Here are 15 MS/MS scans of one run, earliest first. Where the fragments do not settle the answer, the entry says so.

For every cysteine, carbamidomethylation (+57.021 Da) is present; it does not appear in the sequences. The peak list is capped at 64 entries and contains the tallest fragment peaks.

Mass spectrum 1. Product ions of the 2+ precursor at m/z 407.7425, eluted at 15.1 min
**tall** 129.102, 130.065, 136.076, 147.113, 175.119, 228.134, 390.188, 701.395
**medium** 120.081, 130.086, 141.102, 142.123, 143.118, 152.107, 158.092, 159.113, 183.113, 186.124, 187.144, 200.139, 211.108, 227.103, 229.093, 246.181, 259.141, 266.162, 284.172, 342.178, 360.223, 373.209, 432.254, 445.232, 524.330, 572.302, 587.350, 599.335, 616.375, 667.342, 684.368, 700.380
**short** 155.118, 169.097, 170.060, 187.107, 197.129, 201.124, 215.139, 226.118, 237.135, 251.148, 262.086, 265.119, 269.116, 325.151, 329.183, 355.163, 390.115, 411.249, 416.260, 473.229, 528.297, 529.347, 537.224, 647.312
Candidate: LNNLNVK (0.95)
Calculated mass: 813.4709 Da
Bond coverage: 6 of 6
Observed mass: 813.470 Da
Peak assignments: 129.102 -> y1-18; 130.086 -> y1-17; 147.113 -> y1; 200.139 -> a2; 211.108 -> b2-17; 228.134 -> b2; 246.181 -> y2; 325.151 -> b3-17; 342.178 -> b3; 360.223 -> y3; 587.350 -> y5; 684.368 -> y6-17; 701.395 -> y6

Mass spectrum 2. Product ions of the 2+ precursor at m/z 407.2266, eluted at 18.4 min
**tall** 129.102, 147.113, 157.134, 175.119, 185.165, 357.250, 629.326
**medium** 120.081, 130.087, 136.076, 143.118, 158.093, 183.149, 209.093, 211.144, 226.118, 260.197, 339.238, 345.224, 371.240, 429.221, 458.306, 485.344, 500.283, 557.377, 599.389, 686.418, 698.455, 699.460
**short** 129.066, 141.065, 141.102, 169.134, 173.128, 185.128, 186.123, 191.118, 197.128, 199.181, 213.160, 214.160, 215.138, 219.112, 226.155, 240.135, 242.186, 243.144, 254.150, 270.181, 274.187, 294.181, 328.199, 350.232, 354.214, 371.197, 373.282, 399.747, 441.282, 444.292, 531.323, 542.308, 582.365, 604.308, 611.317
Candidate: ALEEPVR (0.85)
Calculated mass: 812.4392 Da
Bond coverage: 5 of 6
Observed mass: 812.439 Da
Peak assignments: 157.134 -> a2; 158.093 -> y1-17; 175.119 -> y1; 185.128 -> b2; 274.187 -> y2; 354.214 -> y3-17; 371.240 -> y3; 500.283 -> y4; 611.317 -> y5-18; 629.326 -> y5

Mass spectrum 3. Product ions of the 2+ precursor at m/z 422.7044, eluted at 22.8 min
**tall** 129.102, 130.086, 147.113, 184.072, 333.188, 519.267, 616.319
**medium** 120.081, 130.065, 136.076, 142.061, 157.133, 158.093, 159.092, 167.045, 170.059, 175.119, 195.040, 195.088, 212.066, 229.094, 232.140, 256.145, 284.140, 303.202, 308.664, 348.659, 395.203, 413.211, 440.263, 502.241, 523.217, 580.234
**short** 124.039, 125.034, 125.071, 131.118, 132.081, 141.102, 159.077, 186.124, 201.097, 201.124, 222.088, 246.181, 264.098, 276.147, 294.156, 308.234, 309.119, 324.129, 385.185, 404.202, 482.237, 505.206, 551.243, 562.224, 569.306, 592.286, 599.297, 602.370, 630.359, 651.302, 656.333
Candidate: NNPWTGR (0.85)
Calculated mass: 843.3987 Da
Bond coverage: 5 of 6
Observed mass: 843.394 Da
Peak assignments: 158.093 -> y1-17; 159.092 -> imm(W); 175.119 -> y1; 201.097 -> a2; 212.066 -> b2-17; 229.094 -> b2; 232.140 -> y2; 308.664 -> y5(2+); 309.119 -> b3-17; 333.188 -> y3; 385.185 -> internal PWT; 502.241 -> y4-17; 519.267 -> y4; 599.297 -> y5-17; 616.319 -> y5

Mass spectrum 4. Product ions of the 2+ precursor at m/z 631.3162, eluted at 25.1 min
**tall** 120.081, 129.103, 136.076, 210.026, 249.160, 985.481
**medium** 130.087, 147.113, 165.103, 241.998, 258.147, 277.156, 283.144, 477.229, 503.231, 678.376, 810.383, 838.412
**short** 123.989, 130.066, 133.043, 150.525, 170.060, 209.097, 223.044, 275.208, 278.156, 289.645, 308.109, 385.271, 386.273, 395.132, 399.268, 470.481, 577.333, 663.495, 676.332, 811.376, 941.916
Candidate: LYFCTSNTKK (0.98)
Calculated mass: 1260.6173 Da
Bond coverage: 6 of 9
Observed mass: 1260.618 Da
Peak assignments: 120.081 -> imm(F); 129.103 -> y1-18; 130.087 -> y1-17; 133.043 -> imm(C(cam)); 136.076 -> imm(Y); 147.113 -> y1; 249.160 -> a2; 275.208 -> y2; 277.156 -> b2; 308.109 -> internal FC; 577.333 -> y5; 678.376 -> y6; 838.412 -> y7; 985.481 -> y8

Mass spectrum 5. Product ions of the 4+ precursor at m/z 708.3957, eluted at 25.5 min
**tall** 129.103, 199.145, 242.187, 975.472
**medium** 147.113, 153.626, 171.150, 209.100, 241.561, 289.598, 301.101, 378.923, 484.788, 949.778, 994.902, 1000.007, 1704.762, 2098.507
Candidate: unidentified
Observed mass: 2829.554 Da

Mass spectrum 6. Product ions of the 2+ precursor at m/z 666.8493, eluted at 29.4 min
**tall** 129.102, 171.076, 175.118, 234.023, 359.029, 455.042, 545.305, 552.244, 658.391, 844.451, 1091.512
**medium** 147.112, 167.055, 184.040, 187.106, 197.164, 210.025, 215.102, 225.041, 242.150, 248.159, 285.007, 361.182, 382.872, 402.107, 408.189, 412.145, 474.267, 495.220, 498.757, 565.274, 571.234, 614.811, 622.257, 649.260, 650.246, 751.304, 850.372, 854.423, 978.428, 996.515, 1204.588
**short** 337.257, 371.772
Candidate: KLLQVEAECSR (0.99)
Calculated mass: 1331.6867 Da
Bond coverage: 7 of 10
Observed mass: 1331.684 Da
Peak assignments: 175.118 -> y1; 337.257 -> b3-18; 622.257 -> y5; 751.304 -> y6; 850.372 -> y7; 978.428 -> y8; 1091.512 -> y9; 1204.588 -> y10

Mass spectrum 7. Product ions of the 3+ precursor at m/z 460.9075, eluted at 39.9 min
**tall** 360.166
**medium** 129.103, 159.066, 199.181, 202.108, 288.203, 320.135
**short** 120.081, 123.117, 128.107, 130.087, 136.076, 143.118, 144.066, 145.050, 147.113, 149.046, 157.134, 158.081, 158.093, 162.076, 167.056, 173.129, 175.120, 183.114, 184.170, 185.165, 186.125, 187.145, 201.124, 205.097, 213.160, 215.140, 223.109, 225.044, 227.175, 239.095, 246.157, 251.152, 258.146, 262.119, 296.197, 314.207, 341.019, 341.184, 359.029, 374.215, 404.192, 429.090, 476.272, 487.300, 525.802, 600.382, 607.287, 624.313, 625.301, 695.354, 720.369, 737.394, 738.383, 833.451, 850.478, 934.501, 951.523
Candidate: SKSYEGELIQAR (0.80)
Observed mass: 1379.701 Da
Peak assignments: 136.076 -> imm(Y); 158.093 -> y1-17; 175.120 -> y1; 246.157 -> y2; 374.215 -> y3; 487.300 -> y4; 600.382 -> y5

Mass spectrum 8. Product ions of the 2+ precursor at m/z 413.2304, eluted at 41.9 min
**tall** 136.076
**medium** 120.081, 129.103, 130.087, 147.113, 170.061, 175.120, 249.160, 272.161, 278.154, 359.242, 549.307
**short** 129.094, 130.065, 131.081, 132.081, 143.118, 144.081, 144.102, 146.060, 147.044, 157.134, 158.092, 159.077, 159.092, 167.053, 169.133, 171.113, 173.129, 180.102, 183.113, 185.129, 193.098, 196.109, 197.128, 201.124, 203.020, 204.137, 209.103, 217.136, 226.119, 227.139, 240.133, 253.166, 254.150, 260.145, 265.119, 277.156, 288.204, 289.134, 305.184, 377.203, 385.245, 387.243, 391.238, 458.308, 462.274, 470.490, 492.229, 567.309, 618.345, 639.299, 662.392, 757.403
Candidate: YISALMK (0.95)
Calculated mass: 824.4466 Da
Bond coverage: 6 of 6
Observed mass: 824.446 Da
Peak assignments: 129.103 -> y1-18; 130.087 -> y1-17; 131.081 -> internal SA-28; 136.076 -> imm(Y); 147.113 -> y1; 157.134 -> internal AL-28; 159.077 -> internal SA; 173.129 -> internal IS-28; 183.113 -> internal IS-18; 185.129 -> internal AL; 201.124 -> internal IS; 249.160 -> a2; 254.150 -> internal ISA-18; 260.145 -> y2-18; 272.161 -> internal ISA; 277.156 -> b2; 278.154 -> y2; 385.245 -> internal ISAL; 391.238 -> y3; 462.274 -> y4; 549.307 -> y5; 662.392 -> y6

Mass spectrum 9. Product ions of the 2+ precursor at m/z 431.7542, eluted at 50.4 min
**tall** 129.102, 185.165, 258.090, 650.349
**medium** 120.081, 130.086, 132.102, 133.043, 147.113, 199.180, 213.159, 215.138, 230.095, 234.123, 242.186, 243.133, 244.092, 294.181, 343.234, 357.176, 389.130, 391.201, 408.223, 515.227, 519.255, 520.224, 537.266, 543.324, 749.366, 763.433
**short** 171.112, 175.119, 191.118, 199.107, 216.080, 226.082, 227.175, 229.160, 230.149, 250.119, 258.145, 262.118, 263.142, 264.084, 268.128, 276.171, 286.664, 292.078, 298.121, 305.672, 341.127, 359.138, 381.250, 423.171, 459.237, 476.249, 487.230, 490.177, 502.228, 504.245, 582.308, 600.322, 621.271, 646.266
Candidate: VLIENFK (0.98)
Calculated mass: 861.4960 Da
Bond coverage: 6 of 6
Observed mass: 861.494 Da
Peak assignments: 120.081 -> imm(F); 129.102 -> y1-18; 130.086 -> y1-17; 147.113 -> y1; 185.165 -> a2; 213.159 -> b2; 276.171 -> y2-18; 294.181 -> y2; 357.176 -> internal IEN; 391.201 -> y3-17; 408.223 -> y3; 504.245 -> internal IENF; 519.255 -> y4-18; 537.266 -> y4; 650.349 -> y5; 763.433 -> y6

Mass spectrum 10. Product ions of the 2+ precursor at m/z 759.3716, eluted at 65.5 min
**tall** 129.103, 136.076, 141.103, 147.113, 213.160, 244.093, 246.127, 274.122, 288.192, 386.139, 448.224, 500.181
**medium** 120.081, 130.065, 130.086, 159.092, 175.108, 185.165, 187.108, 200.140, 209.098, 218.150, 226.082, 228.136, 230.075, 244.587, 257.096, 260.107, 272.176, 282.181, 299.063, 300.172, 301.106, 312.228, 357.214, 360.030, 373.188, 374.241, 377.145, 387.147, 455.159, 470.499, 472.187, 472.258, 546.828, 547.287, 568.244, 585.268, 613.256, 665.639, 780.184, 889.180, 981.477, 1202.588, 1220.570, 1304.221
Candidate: no peptide assigned
Observed mass: 1516.729 Da

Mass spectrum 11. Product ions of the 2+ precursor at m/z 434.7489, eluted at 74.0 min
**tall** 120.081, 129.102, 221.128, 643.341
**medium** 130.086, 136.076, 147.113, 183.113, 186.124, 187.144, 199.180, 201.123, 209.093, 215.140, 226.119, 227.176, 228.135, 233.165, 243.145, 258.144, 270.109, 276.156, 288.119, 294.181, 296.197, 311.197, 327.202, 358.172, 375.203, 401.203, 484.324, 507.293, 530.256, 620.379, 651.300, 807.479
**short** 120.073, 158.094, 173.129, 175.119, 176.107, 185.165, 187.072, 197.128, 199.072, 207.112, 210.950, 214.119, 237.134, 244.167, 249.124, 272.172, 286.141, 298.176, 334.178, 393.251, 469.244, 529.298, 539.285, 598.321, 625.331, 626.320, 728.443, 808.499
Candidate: TFINVFK (0.85)
Calculated mass: 867.4854 Da
Bond coverage: 5 of 6
Observed mass: 867.483 Da
Peak assignments: 120.081 -> imm(F); 129.102 -> y1-18; 130.086 -> y1-17; 147.113 -> y1; 221.128 -> a2; 249.124 -> b2; 294.181 -> y2; 327.202 -> internal INV; 375.203 -> internal FIN; 393.251 -> y3; 507.293 -> y4; 620.379 -> y5

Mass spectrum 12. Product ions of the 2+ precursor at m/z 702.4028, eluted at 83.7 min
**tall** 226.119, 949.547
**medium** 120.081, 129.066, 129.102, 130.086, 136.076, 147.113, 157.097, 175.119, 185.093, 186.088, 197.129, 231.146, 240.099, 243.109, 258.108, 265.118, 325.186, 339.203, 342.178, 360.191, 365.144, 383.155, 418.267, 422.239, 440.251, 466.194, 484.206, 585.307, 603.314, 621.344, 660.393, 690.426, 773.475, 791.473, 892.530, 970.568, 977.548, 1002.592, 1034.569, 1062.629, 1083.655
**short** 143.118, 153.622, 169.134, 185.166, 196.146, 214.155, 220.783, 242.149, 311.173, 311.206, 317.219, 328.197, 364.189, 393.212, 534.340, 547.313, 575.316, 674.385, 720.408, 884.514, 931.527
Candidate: unidentified
Observed mass: 1402.791 Da

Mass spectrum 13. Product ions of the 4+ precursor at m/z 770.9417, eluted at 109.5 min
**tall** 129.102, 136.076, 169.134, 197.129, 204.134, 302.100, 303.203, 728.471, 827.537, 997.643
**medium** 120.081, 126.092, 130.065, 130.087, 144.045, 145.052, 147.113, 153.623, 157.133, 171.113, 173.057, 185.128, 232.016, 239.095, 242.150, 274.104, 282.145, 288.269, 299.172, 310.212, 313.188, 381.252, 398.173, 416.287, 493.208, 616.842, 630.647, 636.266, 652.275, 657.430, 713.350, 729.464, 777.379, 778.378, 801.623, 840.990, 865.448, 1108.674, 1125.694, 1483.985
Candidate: not identified
Observed mass: 3079.738 Da

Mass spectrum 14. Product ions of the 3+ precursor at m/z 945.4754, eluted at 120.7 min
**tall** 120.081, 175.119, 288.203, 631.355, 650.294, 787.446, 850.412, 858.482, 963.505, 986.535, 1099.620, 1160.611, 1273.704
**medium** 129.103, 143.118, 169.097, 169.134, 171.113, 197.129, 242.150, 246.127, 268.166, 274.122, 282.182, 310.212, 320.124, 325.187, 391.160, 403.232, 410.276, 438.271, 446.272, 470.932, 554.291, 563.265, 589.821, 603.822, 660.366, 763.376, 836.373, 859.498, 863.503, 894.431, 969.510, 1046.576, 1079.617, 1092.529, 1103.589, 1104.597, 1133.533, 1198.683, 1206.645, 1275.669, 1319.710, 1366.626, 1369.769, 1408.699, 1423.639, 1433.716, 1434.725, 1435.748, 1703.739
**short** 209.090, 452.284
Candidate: no confident match
Observed mass: 2833.404 Da

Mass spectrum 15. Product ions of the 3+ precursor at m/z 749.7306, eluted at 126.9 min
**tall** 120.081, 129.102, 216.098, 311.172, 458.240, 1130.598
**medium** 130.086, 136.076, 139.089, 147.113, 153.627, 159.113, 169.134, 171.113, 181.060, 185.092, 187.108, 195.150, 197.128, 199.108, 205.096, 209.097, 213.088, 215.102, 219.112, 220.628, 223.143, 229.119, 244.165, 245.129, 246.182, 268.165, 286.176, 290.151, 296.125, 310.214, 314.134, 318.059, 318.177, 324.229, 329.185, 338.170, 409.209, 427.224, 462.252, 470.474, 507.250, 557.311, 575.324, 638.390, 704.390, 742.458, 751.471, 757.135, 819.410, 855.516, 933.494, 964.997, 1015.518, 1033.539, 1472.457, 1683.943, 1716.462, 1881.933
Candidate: VSVAAFVSQLDPTLDELTDVK (0.99)
Calculated mass: 2246.1682 Da
Bond coverage: 10 of 20
Observed mass: 2246.170 Da
Peak assignments: 120.081 -> imm(F); 129.102 -> y1-18; 130.086 -> y1-17; 147.113 -> y1; 159.113 -> a2; 187.108 -> b2; 246.182 -> y2; 268.165 -> b3-18; 286.176 -> b3; 290.151 -> internal AAF; 296.125 -> internal DPT-18; 311.172 -> internal SQL-18; 314.134 -> internal DPT; 329.185 -> internal SQL; 458.240 -> y8-17(2+); 462.252 -> y4; 557.311 -> b6-18; 575.324 -> b6; 704.390 -> y6; 819.410 -> y7; 1015.518 -> y9-18; 1033.539 -> y9; 1130.598 -> y10

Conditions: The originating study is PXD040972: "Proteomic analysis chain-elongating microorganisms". Sample conditions: organism: Clostridium kluyveri-dominated enrichment culture; material: cell pellet; medium: mineral medium. Proteolysis was carried out with trypsin. Instrument: Q Exactive; fragmentation: HCD.